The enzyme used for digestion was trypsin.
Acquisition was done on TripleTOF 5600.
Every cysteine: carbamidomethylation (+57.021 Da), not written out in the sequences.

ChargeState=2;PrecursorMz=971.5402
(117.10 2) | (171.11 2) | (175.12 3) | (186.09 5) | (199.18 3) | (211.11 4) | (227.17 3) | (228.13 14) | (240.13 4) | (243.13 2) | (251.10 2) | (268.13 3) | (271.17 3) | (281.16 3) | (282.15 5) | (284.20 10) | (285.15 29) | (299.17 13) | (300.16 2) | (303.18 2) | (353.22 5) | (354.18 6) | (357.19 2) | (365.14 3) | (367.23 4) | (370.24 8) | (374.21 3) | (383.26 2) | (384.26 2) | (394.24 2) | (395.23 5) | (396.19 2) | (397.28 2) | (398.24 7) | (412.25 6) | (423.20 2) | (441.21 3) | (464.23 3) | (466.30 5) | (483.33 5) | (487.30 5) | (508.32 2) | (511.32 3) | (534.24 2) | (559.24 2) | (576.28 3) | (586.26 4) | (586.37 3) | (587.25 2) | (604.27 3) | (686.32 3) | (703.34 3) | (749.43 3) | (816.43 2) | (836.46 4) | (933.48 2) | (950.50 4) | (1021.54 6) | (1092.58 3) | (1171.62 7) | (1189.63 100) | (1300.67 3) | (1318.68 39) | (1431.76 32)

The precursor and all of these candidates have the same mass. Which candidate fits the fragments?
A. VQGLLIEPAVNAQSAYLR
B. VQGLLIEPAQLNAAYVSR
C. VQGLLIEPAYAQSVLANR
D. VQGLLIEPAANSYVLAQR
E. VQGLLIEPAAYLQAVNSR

The answer is D, VQGLLIEPAANSYVLAQR. The b and y ion matches total 10 for A, 10 for B, 10 for C, 17 for D and 11 for E.

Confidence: 99%
What each peak is: 175.12 (y1); 303.18 (y2); 374.21 (y3); 487.30 (y4); 586.37 (y5); 749.43 (y6); 836.46 (y7); 950.50 (y8); 1021.54 (y9); 1092.58 (y10); 1189.63 (y11); 1318.68 (y12); 1431.76 (y13); 228.13 (b2); 285.15 (b3); 398.24 (b4); 511.32 (b5); 357.19 (y3-NH3); 933.48 (y8-NH3); 1171.62 (y11-H2O); 1300.67 (y12-H2O); 211.11 (b2-NH3); 268.13 (b3-NH3); 370.24 (a4); 483.33 (a5); 171.11 (internal GL); 186.09 (internal QG); 199.18 (internal LL-CO); 227.17 (internal LL); 240.13 (internal PAA); 243.13 (internal IE); 251.10 (internal SY); 284.20 (internal GLL); 299.17 (internal QGL); 354.18 (internal PAAN); 365.14 (internal NSY); 397.28 (internal GLLI); 412.25 (internal QGLL); 441.21 (internal PAANS); 604.27 (internal PAANSY)